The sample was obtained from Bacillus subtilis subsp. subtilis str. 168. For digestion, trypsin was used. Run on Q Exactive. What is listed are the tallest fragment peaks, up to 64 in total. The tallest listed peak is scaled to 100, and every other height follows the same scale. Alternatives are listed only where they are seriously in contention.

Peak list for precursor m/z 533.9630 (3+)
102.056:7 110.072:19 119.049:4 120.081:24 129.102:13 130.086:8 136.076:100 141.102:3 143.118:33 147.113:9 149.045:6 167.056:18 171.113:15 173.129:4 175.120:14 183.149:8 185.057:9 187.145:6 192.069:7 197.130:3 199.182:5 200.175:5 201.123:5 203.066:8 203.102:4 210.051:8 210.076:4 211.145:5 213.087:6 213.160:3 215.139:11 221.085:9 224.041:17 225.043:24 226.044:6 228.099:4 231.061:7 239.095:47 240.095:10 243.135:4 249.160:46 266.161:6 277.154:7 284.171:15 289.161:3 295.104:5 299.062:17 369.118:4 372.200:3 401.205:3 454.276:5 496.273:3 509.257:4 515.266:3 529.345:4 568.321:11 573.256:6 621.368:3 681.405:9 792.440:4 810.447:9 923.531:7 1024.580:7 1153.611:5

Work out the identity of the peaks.
147.113 y1 | 284.171 y2 | 454.276 y4 | 568.321 y5 | 681.405 y6 | 810.447 y7 | 923.531 y8 | 1024.580 y9 | 1153.611 y10 | 277.154 b2 | 129.102 y1-H2O | 130.086 y1-NH3 | 266.161 y2-H2O | 792.440 y7-H2O | 249.160 a2 | 401.205 internal GIET | 102.056 imm. E | 110.072 imm. H | 136.076 imm. Y

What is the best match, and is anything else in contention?
YLGIETLEINGIHK
How sure: 99%

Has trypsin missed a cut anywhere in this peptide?
Zero missed sites.